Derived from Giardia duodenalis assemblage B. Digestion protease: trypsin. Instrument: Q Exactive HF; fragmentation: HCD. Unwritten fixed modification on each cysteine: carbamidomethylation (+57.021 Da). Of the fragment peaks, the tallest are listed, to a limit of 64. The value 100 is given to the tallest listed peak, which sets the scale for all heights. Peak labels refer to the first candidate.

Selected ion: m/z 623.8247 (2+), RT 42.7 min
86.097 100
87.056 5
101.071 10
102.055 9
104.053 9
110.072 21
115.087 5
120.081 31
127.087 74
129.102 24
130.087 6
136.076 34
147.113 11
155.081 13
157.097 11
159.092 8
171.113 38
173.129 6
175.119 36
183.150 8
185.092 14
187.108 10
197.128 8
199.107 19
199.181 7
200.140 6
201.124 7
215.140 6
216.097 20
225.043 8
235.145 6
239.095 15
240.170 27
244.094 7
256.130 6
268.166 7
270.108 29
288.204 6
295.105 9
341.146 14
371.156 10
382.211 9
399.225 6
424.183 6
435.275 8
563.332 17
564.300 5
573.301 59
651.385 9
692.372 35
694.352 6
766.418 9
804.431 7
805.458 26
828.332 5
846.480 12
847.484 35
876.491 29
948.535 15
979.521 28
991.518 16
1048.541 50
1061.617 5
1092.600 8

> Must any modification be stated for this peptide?
No.

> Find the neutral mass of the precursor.
1245.635 Da. Working: subtract the proton mass 1.00728 from the m/z, then multiply by 2.

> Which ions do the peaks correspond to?
175.119 → y_1
288.204 → y_2
435.275 → y_3
563.332 → y_4
692.372 → y_5
805.458 → y_6
876.491 → y_7
991.518 → y_8
1048.541 → y_9
573.301 → y_10^2+
199.107 → b_2
256.130 → b_3
371.156 → b_4
564.300 → y_10-18^2+
424.183 → b_5-18
171.113 → a_2
127.087 → internal PG-28
155.081 → internal PG
244.094 → internal GDA
270.108 → internal PGD
341.146 → internal PGDA
86.097 → imm. L/I
101.071 → imm. Q
102.055 → imm. E
120.081 → imm. F

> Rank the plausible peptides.
TPGDALEQFIR, 99%

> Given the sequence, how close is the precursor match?
The m/z should be 623.8250 in theory, so the error is -0.4 ppm.

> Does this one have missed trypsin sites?
No missed cleavages.